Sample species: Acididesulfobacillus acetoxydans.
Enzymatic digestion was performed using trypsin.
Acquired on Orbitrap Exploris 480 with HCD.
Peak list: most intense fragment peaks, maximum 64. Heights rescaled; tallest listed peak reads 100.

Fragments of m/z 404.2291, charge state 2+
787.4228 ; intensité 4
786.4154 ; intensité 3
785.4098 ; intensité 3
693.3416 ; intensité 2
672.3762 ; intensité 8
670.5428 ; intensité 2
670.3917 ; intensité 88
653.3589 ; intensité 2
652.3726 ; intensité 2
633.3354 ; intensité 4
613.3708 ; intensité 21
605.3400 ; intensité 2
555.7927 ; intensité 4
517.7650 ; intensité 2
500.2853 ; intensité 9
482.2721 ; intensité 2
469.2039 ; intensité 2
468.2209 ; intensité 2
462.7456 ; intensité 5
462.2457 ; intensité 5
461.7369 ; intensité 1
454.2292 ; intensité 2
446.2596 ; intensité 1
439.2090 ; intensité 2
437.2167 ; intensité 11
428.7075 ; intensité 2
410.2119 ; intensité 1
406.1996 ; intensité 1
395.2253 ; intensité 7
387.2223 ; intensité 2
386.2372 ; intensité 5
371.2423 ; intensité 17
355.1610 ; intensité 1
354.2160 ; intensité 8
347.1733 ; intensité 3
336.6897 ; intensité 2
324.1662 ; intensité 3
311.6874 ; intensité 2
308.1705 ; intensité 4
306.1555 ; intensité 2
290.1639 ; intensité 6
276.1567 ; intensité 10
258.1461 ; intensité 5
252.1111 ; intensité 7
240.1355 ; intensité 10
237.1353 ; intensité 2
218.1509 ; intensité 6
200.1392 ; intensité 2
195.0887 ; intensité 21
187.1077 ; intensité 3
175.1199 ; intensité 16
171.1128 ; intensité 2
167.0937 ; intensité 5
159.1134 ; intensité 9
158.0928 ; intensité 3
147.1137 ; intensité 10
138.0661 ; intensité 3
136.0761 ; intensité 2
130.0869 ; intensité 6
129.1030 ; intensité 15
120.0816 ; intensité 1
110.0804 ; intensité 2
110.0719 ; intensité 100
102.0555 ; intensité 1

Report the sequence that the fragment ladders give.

The precursor's neutral mass is 806.444 Da, given m/z 404.2291 and charge 2+.

Starting from water plus a proton (19.018), the y series reads from the C-terminus:
y1 175.1199: +156.1021 = R
y3 371.2423: +196.1224 = possibly P + V
y4 500.2853: +129.0430 = E
y5 613.3708: +113.0855 = L/I
y6 670.3917: +57.0209 = G
From the end of the y ladder to the whole peptide (MH+): 137.06 = H

Beginning at a proton (1.007), read the b ions from the N-terminus:
b2 195.0887: +194.0814 = possibly G + H
b3 308.1705: +113.0818 = L/I
b4 437.2167: +129.0462 = E
b6 633.3354: +196.1187 = possibly P + V
Subtracting water and the last b ion from MH+: 156.10 = R

So far the sequence reads HGLE[196.1187]R, with masses in place of the unread parts. L = Leu or Ile.

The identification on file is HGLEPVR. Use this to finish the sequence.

196.1187 Da is PV, whose residues add up to 196.121.
The peptide's calculated mass is 806.440 Da.

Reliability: very strong
Ions assigned:
| m/z | ion |
|---|---|
| 102.0555 | imm. E |
| 110.0719 | imm. H |
| 158.0928 | y1-NH3 |
| 167.0937 | a2 |
| 171.1128 | int GL |
| 175.1199 | y1 |
| 195.0887 | b2 |
| 290.1639 | b3-H2O |
| 308.1705 | b3 |
| 354.2160 | y3-NH3 |
| 371.2423 | y3 |
| 395.2253 | p-H2O(2+) |
| 437.2167 | b4 |
| 482.2721 | y4-H2O |
| 500.2853 | y4 |
| 605.3400 | a6 |
| 613.3708 | y5 |
| 633.3354 | b6 |
| 653.3589 | y6-NH3 |
| 670.3917 | y6 |